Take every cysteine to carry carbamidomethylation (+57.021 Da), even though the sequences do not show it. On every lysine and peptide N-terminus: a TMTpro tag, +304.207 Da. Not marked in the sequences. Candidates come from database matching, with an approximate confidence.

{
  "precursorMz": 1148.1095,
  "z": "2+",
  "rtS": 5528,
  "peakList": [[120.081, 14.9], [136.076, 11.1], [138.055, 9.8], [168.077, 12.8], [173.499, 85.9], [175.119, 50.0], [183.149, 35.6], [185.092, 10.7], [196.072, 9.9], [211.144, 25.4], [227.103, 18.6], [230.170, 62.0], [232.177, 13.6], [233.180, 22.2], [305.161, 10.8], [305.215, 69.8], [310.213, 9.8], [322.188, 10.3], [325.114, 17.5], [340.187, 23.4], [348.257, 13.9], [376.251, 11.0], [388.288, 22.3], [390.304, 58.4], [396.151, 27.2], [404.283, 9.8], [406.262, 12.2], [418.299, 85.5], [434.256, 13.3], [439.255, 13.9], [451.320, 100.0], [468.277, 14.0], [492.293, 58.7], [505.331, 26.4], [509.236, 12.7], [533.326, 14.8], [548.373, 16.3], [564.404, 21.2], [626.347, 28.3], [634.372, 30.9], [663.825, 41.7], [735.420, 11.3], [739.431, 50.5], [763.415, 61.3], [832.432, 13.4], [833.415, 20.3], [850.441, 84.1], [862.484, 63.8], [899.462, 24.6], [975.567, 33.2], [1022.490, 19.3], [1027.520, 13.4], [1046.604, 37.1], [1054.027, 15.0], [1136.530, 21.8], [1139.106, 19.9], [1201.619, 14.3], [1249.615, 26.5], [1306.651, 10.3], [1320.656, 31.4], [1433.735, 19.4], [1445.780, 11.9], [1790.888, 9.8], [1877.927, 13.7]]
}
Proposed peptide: LSEEVLALNGDQTEGIFR [confident, 99%]
Precursor error: -1.5 ppm
Measured neutral mass: 2294.204 Da
Residues whose order the peaks leave open: G10-D11, Q12-E14, G15-I16
Ions assigned: 120.081 (immonium F); 175.119 (y1+); 305.161 (y2-NH3+); 305.215 (intact tag); 322.188 (y2+); 390.304 (a1+); 418.299 (b1+); 492.293 (y4+); 505.331 (b2+); 634.372 (b3+); 735.420 (a4+); 763.415 (b4+); 832.432 (y7-H2O+); 833.415 (y7-NH3+); 850.441 (y7+); 862.484 (b5+); 975.567 (b6+); 1022.490 (y9+); 1046.604 (b7+); 1136.530 (y10+); 1139.106 (precursor-H2O++); 1249.615 (y11+); 1320.656 (y12+); 1433.735 (y13+); 1445.780 (b11+); 1790.888 (y16+); 1877.927 (y17+)

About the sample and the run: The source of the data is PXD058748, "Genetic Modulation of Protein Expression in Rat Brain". This one is from Rattus norvegicus. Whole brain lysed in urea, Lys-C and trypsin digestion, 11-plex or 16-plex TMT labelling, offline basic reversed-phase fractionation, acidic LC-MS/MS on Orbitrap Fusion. Proteins were proteolysed with trypsin. These are HCD spectra acquired on Orbitrap Fusion.